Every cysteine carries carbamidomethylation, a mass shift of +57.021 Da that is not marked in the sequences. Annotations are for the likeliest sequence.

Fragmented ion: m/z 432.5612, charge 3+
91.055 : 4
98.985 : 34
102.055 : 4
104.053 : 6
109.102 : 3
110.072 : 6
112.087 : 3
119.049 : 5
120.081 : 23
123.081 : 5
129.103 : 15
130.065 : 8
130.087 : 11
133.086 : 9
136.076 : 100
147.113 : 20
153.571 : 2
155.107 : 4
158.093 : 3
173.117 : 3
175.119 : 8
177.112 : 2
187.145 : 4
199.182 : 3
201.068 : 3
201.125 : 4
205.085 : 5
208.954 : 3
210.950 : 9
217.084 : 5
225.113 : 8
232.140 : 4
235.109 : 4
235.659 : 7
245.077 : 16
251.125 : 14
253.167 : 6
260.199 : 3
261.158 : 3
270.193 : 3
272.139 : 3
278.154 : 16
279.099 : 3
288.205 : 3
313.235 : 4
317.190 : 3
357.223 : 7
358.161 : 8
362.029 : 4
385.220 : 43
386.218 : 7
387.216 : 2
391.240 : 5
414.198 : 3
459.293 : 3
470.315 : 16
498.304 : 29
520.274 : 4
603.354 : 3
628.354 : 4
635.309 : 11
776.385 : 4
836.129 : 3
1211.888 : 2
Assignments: 147.113 = y1; 278.154 = y2; 391.240 = y3; 635.309 = y5; 270.193 = b2; 385.220 = b3; 498.304 = b4; 129.103 = y1-H2O; 130.087 = y1-NH3; 253.167 = b2-NH3; 357.223 = a3; 217.084 = int DE-CO; 245.077 = int DE; 279.099 = int YD; 358.161 = int DEL; 102.055 = immonium E; 104.053 = immonium M; 112.087 = immonium R-NH3; 136.076 = immonium Y
Peptide call: IRDIYDELMK (confidence 0.99)
Mods: none; Formula: C57H94N14O18S; Theoretical neutral mass: 1294.6591 Da; Error: +2.0 ppm; Matched intensity: 55%; Cleavages seen: 7 of 9; Protein match: Proteasome subunit beta (prcB, A0A0K2GG69); Species: Nitrospira moscoviensis; Neutral mass: 1294.662 Da

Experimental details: Sample source (organism): Nitrospira moscoviensis. Sample details: strain: M-1; genome: NZ_CP011801.1; material: cells; medium: NOB mineral salts medium with nitrite; setting: membrane bioreactor, steady state; extract: membrane protein fraction (DDM solubilised). The digesting enzyme was trypsin. The spectra were recorded on Q Exactive.